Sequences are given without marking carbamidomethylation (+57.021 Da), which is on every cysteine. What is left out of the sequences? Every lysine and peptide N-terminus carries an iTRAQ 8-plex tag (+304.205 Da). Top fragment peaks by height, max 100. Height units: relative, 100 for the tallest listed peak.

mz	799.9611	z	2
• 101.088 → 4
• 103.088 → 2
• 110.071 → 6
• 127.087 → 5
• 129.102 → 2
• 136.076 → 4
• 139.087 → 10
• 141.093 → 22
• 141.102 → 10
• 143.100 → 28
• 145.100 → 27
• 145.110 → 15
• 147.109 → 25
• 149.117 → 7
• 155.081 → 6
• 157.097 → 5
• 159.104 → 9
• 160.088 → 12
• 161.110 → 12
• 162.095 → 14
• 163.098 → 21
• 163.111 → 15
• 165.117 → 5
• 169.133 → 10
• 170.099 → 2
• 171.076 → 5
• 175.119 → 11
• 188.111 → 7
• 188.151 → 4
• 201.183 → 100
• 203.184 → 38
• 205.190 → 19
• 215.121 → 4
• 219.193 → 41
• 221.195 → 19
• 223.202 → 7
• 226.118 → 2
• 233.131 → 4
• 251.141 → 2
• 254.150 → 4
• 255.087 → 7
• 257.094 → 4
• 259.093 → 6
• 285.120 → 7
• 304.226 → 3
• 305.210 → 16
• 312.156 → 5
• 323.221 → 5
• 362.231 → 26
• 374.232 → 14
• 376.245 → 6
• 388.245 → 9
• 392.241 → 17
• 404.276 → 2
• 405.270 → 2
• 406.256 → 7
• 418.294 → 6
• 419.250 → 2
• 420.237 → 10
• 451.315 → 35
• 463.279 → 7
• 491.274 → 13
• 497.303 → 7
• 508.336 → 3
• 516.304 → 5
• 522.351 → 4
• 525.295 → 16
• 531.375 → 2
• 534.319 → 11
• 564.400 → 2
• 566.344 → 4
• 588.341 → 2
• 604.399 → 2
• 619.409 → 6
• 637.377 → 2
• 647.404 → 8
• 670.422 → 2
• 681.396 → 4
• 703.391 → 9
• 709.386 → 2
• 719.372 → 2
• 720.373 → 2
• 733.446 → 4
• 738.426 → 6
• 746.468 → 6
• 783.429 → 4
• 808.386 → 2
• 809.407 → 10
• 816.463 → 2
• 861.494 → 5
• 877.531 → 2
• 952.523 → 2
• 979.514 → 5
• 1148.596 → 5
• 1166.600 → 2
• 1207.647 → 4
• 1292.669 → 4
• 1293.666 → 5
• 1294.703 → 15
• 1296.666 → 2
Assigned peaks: y1 +K 451.315; y2 +D 566.344; y3 +A 637.377; y4 +T 738.426; y6 +VD 952.523; b1 +T 406.256; b2 +Q 534.319; b3 +L 647.404; b4 +V 746.468; b5 +D 861.494; b8 +TAD 1148.596; y8-H2O++ 588.341; b2-H2O 516.304; a3 619.409; whole tag 305.210
Call: TQLVDTADK - probable
Modifications: only the fixed ones; Elemental formula: C55[13C]14H119N17[15N]2O23; Calculated mass: 1597.9137 Da; Mass error: -3.8 ppm; Residues whose order the peaks leave open: none

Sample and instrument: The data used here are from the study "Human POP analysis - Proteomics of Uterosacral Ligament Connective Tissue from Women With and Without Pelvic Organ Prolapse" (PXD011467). Sample organism: Homo sapiens. Experimental condition: material: uterosacral ligament connective tissue. Digestion protease: trypsin. Acquired on Q Exactive.